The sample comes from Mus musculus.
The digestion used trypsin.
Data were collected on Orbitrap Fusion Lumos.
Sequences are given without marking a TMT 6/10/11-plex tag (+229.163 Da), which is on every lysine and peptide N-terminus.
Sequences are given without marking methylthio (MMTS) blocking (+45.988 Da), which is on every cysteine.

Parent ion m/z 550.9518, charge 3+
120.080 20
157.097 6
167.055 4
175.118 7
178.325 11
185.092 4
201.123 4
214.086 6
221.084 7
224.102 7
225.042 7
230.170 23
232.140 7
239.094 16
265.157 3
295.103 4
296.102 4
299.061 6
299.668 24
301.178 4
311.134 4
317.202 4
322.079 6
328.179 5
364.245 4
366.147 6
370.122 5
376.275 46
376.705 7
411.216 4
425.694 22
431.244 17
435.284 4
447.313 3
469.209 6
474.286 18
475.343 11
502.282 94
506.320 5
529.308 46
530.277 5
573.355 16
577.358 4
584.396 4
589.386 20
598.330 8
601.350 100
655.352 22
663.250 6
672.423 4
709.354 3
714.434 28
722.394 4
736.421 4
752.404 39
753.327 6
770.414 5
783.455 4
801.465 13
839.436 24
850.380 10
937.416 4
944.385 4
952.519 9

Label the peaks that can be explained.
[(157.097, "int SP-CO"), (175.118, "y1"), (185.092, "int SP"), (201.123, "int IS"), (230.170, "whole tag"), (232.140, "y2"), (265.157, "y5^2"), (299.668, "y6-H3PO4^2"), (317.202, "b1"), (322.079, "int PGS(ph)"), (328.179, "y7-H3PO4^2"), (376.705, "y8-H3PO4^2"), (425.694, "y8^2"), (431.244, "b2"), (469.209, "y9^2"), (474.286, "a3"), (502.282, "b3"), (529.308, "y5"), (573.355, "a4"), (598.330, "y6-H3PO4"), (601.350, "b4"), (655.352, "y7-H3PO4"), (714.434, "b5"), (752.404, "y8-H3PO4"), (753.327, "y7"), (783.455, "b6-H2O"), (801.465, "b6"), (839.436, "y9-H3PO4"), (850.380, "y8"), (937.416, "y9"), (952.519, "y10-H3PO4")]

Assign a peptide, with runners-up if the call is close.
  SNAVISPGS(ph)PSLGR, probability 0.99

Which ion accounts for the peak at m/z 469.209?
The signal at m/z 469.209 corresponds to y9^2, namely the last 9 residues (SPGSPSLGR), charge 2+.

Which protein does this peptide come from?
Tensin-1 (Tns1, E9Q0S6), residues 1443 to 1456.